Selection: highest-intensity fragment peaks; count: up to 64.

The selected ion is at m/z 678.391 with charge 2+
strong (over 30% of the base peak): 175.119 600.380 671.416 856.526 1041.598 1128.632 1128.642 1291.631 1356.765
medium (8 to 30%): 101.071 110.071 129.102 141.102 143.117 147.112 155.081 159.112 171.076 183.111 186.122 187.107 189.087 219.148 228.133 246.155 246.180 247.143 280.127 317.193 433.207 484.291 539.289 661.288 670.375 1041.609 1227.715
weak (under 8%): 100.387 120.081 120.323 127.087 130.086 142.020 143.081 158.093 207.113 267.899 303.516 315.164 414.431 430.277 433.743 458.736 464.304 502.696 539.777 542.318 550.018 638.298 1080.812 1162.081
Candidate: GAVSGQK(cam)AGLIAAR
Conf.: very likely, 90%
Modified residues: carbamidomethylation on K7; Chemical formula: C57H102N20O18; Monoisotopic mass: 1354.7681 Da; Protein: Ribosomal 60S subunit protein L2B (DASC09_063810, A0AAV5QVW7); Measured neutral mass: 1354.767 Da; Order not shown by the fragments: G1-A2, G5-Q6, G9-L10
Peaks accounted for: y7 671.416, y6 600.380, y11 1128.642, y8 856.526, y1 175.119, b3 228.133, y12 1227.715, y3 317.193, y10 1041.609, int. VS 187.107, a2 101.071, y2 246.155, int. VS-CO 159.112, y9-NH3^2+ 484.291, y4 430.277, b4 315.164, int. AA 143.081, y1-NH3 158.093

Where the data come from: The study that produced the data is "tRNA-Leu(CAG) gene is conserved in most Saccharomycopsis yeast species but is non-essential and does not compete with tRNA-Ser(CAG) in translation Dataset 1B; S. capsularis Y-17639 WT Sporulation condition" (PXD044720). Taxon: Saccharomycopsis capsularis. The enzyme used for digestion was trypsin. Recorded on Q Exactive. Processing: isotope clusters collapsed and converted to charge 1; other peaks left as measured.